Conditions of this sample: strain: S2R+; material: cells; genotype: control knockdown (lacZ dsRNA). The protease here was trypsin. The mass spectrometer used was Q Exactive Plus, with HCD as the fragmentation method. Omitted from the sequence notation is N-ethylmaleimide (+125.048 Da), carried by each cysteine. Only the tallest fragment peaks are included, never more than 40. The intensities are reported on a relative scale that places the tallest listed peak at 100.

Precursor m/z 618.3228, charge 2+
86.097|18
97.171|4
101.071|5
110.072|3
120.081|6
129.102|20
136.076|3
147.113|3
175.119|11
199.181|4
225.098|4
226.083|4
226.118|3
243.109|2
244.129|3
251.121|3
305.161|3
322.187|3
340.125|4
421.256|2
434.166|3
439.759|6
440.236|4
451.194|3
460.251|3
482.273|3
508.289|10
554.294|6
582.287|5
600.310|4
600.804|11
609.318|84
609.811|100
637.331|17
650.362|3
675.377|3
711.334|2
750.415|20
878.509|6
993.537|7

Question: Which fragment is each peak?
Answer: 175.119 y1; 322.187 y2; 421.256 y3; 508.289 y4; 637.331 y5; 750.415 y6; 878.509 y7; 439.759 y7^2+; 993.537 y8; 554.294 y9^2+; 243.109 b2; 305.161 y2-17; 225.098 b2-18; 226.083 b2-17; 340.125 b3-18; 582.287 b5-17; 711.334 b6-17; 101.071 a1; 609.318 precursor-18^2+; 609.811 precursor-17^2+; 244.129 int(DK); 86.097 imm L/I; 120.081 imm F

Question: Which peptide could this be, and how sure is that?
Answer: QNDKLESVFR, high, 99%

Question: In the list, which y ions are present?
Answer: y1, y2, y3, y4, y5, y6, y7, y8 and y9.

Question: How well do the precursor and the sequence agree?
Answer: Taking 618.3226 as the calculated m/z, the error equals +0.4 ppm.

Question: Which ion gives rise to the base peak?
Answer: The annotation at m/z 609.811 is precursor-17^2+, which stands for the whole peptide after loss of ammonia.